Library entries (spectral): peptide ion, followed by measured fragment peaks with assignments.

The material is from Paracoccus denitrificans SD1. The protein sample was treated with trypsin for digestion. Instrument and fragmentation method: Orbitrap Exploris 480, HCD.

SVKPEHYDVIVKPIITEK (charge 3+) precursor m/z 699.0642
147.1127 15 y1
159.1128 49 a2
183.1493 9 internal-PI-CO
185.1651 6 internal-VI-CO
187.1077 16 b2
211.1440 8 internal-PI
213.1595 8 internal-VI
228.1705 11 internal-VK
258.1447 9 y2-H2O
276.1554 8 y2
324.2271 6 internal-PII
364.1613 11 internal-PEH
377.2025 19 y3
414.7631 7 y7(2+)
435.2110 5
452.3223 5 internal-KPII
478.7271 37 b8(2+)
490.2875 12 y4
492.2540 6 internal-KPEH
514.2631 13
520.8419 5 y9(2+)
527.2239 4 internal-PEHY
528.2616 29 b9(2+)
541.2928 4 b5
554.3145 5 internal-PIITE
570.3739 11 y10(2+)
570.7955 5
570.8838 6
584.8024 11 b10(2+)
594.3348 6 y15(3+)
598.7715 5
631.3589 5
634.3401 4 b11(2+)
637.0311 26 y16(3+)
642.2477 15 internal-PEHYD
678.3569 11 b6
682.4146 7 y6-H2O
709.4156 5 y12(2+)
741.3195 15 internal-PEHYDV
770.3414 4
777.9476 22 y13(2+)
828.5191 32 y7
842.4673 7 y14(2+)
847.4633 4
847.9658 6
854.4031 13
869.4080 8
881.9918 7 y15-H2O(2+)
882.4908 10 y15-NH3(2+)
890.9960 100 y15(2+)
927.5875 34 y8
953.4716 12
955.0438 18 y16(2+)
956.4332 10
982.4984 6
1040.6711 20 y9
1055.5153 14 b9
1081.5675 11
1139.7371 8 y10
1140.7670 4
1168.5984 15 b10
1254.7667 12 y11
1267.6670 15 b11
1417.8285 8 y12
Certainty: 99%

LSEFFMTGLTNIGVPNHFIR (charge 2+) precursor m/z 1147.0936
175.1188 11 y1
183.1127 3 b2-H2O
201.1234 5 b2
217.0822 3 internal-SE
277.1179 4 internal-EF
288.2019 5 y2
295.1445 6 internal-FF
312.1546 11 b3-H2O
330.1653 11 b3
346.1397 3 internal-SEF-H2O
364.1511 9 internal-SEF
432.2129 4
435.2708 7 y3
449.2383 6 a4
459.2231 3 b4-H2O
477.2353 8 b4
483.2226 3
493.2074 5
511.2170 6 internal-SEFF
515.2505 3
572.3300 8 y4
579.2830 4
596.3110 7
606.2935 3 b5-H2O
624.3157 5
634.3304 2
642.2601 3
686.3704 3 y5
737.3388 3 b6-H2O
755.3458 3 b6
761.4236 3
766.4039 5 y6-NH3
769.9288 3 y14(2+)
783.4252 100 y6
838.3809 3 b7-H2O
856.3953 3 b7
879.4420 3
882.4923 9 y7
895.4012 6 b8-H2O
909.4762 3
913.4119 4 b8
939.5154 52 y8
1008.4835 4 b9-H2O
1026.5085 4
1052.5992 14 y9
1109.5411 3 b10-H2O
1129.5753 3
1138.5867 7 parent-NH3(2+)
1166.6409 24 y10
1223.6005 3
1250.6661 3 y11-NH3
1267.6909 41 y11
1337.6588 3
1354.6644 5 b12
1380.7749 13 y12
1411.6910 3 b13
1420.7749 3 y13-NH3
1437.7942 42 y13
1510.7490 3 b14
1521.8247 4 y14-NH3
1538.8420 39 y14
1652.8632 3 y15-NH3
1669.8868 25 y15
1816.9419 10 y16
Certainty: 99%

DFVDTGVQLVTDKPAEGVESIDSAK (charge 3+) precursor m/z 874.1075
201.1237 7 y2-NH3
235.1076 100 a2
244.0924 15
263.1024 82 b2
270.1803 11
272.1718 12
285.1551 7 internal-GVQ
298.1398 6 internal-PAE
305.1819 8 y3
329.1819 6
362.1713 14 b3
373.1716 8 internal-VDTG
398.2406 3 internal-GVQL
401.2144 7
420.2078 9 y4
472.1959 4
477.1967 7 b4
571.3192 6
578.2459 6 b5
597.2814 6
614.3140 8
620.3212 8 y6
685.3966 28
692.4210 9
713.3813 9
726.3381 6
734.3652 8
749.3649 9 y7
773.8825 16 y15(2+)
800.4249 10
804.8616 3
805.3779 6
823.4243 12 y16(2+)
879.9632 15 y17(2+)
899.4958 8
905.4650 15 y9
935.4730 10 y18-NH3(2+)
943.9861 17 y18(2+)
962.4830 6
979.5343 8
993.5193 8 y19(2+)
1022.0377 25 y20(2+)
1034.5002 4 y10
1072.5613 23 y21(2+)
1077.5211 10
1121.0645 7 y22-H2O(2+)
1121.5795 13
1122.0586 9
1130.0710 50 y22(2+)
1148.5619 6
1164.5479 24
1170.6292 6
1175.5414 3
1179.6096 25 y23(2+)
1193.5432 18
1202.5909 47 y12
1221.6041 10
1277.6411 12
1330.6918 11 y13
1379.6194 11
1392.6566 24
1445.7112 6 y14
1546.7567 18 y15
1645.8372 8 y16
Certainty: 99%

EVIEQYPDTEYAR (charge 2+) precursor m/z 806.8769
112.7175 2
129.0654 2
136.0759 5 immonium Y
141.2846 1
147.0762 2
175.1185 4 y1
183.1124 4
201.1234 23 a2
211.1078 6 b2-H2O
215.1390 4 internal-IE-CO
229.1182 37 b2
240.0978 7 internal-EQ-H2O
243.1339 14 internal-IE
246.1561 2 y2
258.1086 8 internal-EQ
260.1607 2
264.1348 3 internal-QY-CO
292.1290 3 internal-QY
293.1123 2 internal-EY
296.1961 5
324.1917 10 b3-H2O
342.2018 10 b3
353.1811 1 internal-IEQ-H2O
371.1921 16 internal-IEQ
403.1594 2 internal-EQY-H2O
409.2192 5 y3
421.1716 3 internal-EQY
426.1978 5 y7(2+)
443.2497 2 a4
453.2338 5 b4-H2O
470.2619 2 internal-VIEQ
471.2455 5 b4
488.2700 2
506.2589 2
507.7303 2 y8(2+)
534.2554 2 internal-IEQY
538.2609 2 y4
562.7521 3 y9-H2O(2+)
581.2928 2 b5-H2O
599.3041 4 b5
639.3087 17 y5
744.3522 2 b6-H2O
754.3354 5 y6
762.3600 2 b6
834.3659 2 y7-NH3
851.3887 100 y7
1014.4523 38 y8
1124.4961 2 y9-H2O
1125.4840 8 y9-NH3
1142.5098 20 y9
1236.5067 2
1253.5525 4 y10-H2O
1254.5365 3 y10-NH3
1271.5549 27 y10
1384.6375 10 y11
Certainty: 99%

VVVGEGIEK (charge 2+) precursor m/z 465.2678
69.4021 1
70.0659 7
70.2584 1
72.0815 98 immonium V
74.0607 1
81.2665 3
84.0450 3 immonium E-H2O
84.0815 3 immonium K-NH3
86.0970 15 immonium L/I
101.0712 1
104.0534 1
110.0718 3
120.0808 2
129.1023 9 y1-H2O
130.0865 2 y1-NH3
136.0753 4
141.1022 1
143.1178 7 internal-GI-CO
147.1130 4 y1
155.1177 1
157.0967 3 internal-VG
159.0766 1 internal-GE-CO
166.0864 4
169.0972 2
171.1127 3 internal-GI
171.1492 100 a2
175.1192 5
187.0718 2 internal-GE
199.1441 49 b2
244.0931 3 internal-GEG
247.1112 2
258.1444 4 y2-H2O
276.1552 9 y2
286.1395 2 internal-VGE
298.2129 1 b3
299.1377 2
300.1546 1 internal-EGI
329.1831 2
343.1616 3 internal-VGEG
357.1782 2 internal-GEGI
361.0265 2
362.0262 4
389.2395 1 y3
415.7368 1 y8(2+)
428.2513 7 y4-H2O
432.0866 4
446.2621 8 y4
452.2244 1
456.2515 4
532.2746 1
557.2944 2 y5-H2O
567.2743 1
575.3011 4 y5
583.2690 2
585.2902 2
632.3246 25 y6
659.3450 2
682.3335 3
702.3821 2
713.3847 2 y7-H2O
731.3928 63 y7
760.3881 2
830.4648 6 y8
Certainty: 99%